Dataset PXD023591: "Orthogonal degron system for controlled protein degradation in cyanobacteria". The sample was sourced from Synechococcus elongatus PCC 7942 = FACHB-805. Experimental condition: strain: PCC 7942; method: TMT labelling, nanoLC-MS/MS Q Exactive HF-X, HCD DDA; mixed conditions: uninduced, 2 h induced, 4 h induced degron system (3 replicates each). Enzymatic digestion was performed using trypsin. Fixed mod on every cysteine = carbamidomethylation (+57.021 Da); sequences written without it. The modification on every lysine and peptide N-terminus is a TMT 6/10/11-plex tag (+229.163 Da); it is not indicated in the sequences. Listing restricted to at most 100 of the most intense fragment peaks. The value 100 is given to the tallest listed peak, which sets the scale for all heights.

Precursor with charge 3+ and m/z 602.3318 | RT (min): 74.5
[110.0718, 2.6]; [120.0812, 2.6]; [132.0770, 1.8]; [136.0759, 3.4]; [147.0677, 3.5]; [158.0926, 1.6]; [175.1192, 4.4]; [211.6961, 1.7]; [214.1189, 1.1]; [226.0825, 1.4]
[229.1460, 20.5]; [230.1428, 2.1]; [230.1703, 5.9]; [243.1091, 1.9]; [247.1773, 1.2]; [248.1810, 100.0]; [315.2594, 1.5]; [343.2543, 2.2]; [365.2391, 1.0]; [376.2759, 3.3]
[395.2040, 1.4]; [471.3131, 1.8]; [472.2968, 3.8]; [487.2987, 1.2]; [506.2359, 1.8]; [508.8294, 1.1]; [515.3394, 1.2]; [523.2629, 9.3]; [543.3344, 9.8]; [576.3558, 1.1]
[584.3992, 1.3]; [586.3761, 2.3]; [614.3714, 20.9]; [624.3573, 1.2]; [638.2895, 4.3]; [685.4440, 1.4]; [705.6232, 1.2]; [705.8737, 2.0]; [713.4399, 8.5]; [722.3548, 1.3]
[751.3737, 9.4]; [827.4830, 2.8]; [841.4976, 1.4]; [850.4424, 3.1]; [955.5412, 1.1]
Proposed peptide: IEAAVNQVLDQGYR [0.99]
Intensity explained: 39%; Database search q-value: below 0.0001; Source protein: 3-isopropylmalate dehydrogenase (leuB, Q31N34); Protein positions: 321-334; Organism: Synechococcus elongatus
Peak annotations: imm. Y (136.0759) | y1-NH3 (158.0926) | y1 (175.1192) | whole tag (230.1703) | a1 (315.2594) | b1 (343.2543) | y3 (395.2040) | b2 (472.2968) | y4-NH3 (506.2359) | a3 (515.3394) | y4 (523.2629) | b3 (543.3344) | a4 (586.3761) | b4 (614.3714) | y5 (638.2895) | a5 (685.4440) | b5 (713.4399) | y6 (751.3737) | b6 (827.4830) | y7 (850.4424) | b7 (955.5412)